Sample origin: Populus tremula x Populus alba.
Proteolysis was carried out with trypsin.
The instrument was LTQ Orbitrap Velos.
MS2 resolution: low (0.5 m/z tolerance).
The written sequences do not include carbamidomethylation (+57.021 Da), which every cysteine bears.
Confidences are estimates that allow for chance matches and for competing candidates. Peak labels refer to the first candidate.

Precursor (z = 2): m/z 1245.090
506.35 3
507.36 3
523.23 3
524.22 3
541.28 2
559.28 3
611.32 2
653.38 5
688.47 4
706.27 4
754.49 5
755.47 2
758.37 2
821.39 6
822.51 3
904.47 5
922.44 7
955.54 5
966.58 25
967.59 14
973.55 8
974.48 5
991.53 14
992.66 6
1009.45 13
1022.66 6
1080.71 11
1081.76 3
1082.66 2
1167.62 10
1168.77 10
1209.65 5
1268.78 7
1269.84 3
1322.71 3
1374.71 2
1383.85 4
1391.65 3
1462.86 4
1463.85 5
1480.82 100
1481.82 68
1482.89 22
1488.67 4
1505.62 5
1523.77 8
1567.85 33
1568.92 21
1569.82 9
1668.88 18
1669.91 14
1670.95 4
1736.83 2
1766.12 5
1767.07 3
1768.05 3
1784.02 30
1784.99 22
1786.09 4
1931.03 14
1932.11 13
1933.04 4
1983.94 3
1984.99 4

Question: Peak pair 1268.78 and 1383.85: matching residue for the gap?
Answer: The peaks are 115.07 apart, matching aspartate (D) with residue mass 115.03.

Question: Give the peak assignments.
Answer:
- 506.35: y4
- 653.38: y5
- 754.49: y6
- 966.58: y8
- 1080.71: y9
- 1167.62: y10
- 1268.78: y11
- 1383.85: y12
- 1480.82: y13
- 1567.85: y14
- 1668.88: y15
- 1784.02: y16
- 1931.03: y17
- 1022.66: y18^2
- 559.28: b6
- 821.39: b8
- 922.44: b9
- 1009.45: b10
- 1322.71: b13
- 1523.77: b15
- 1983.94: b19
- 1462.86: y13-H2O
- 1463.85: y13-NH3
- 541.28: b6-H2O
- 688.47: b7-H2O
- 904.47: b9-H2O
- 991.53: b10-H2O
- 1391.65: b14-H2O
- 1505.62: b15-H2O
- 755.47: y6 M+1
- 822.51: b8 M+1
- 967.59: y8 M+1
- 992.66: b10-H2O M+1
- 1081.76: y9 M+1
- 1168.77: y10 M+1
- 1269.84: y11 M+1
- 1481.82: y13 M+1
- 1568.92: y14 M+1
- 1669.91: y15 M+1
- 1784.99: y16 M+1
- 1932.11: y17 M+1

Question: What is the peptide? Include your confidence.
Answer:
  SSGDVLFDTSPDTSNPDTFLVFK: very strong, 99%

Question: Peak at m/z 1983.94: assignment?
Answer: At m/z 1983.94 the ion is b19, which denotes the first 19 residues (SSGDVLFDTSPDTSNPDTF), charge 1+.

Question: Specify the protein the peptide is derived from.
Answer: alpha-glucosidase (POPTR_001G442800, A0A2K2CD47, Populus trichocarpa), residues 172 to 194 (shared; other genes: 3).

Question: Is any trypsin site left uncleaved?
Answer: There are none.